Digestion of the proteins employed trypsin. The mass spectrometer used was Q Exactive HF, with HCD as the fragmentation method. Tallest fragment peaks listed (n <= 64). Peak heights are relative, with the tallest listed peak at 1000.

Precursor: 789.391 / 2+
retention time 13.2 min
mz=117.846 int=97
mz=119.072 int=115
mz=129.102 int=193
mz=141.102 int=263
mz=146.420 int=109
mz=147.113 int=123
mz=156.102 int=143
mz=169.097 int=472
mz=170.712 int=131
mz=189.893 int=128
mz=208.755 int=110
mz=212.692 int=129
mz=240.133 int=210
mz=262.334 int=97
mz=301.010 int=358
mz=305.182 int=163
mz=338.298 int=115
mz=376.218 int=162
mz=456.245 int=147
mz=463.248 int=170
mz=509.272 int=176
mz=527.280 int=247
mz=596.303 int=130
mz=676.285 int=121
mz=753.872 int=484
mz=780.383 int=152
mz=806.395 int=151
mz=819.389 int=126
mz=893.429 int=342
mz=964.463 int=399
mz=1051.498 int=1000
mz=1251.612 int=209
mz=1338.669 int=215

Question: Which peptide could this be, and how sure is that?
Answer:
* APASK(+72.02)SASQSQSASAK - 90%

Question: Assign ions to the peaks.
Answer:
129.102  y1-H2O
141.102  a2
147.113  y1
169.097  b2
240.133  b3
305.182  y3
376.218  y4
456.245  int(PASK(+72.02))
463.248  y5
509.272  b5-H2O
527.280  b5
596.303  b6-H2O
753.872  y15++
780.383  precursor-H2O++
806.395  y8
893.429  y9
964.463  y10
1051.498  y11
1251.612  y12

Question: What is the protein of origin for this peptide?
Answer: Vitellogenin-A1-like (LOC127748945, A0A9C6WWE8, Frankliniella occidentalis), residues 652 to 667 (not unique: other genes encoding it, 3).

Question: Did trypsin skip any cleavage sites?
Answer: Missed cleavages: none.

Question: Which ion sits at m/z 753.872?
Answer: The signal at m/z 753.872 is annotated y15++: the last 15 residues (PASKSASQSQSASAK), charge 2+.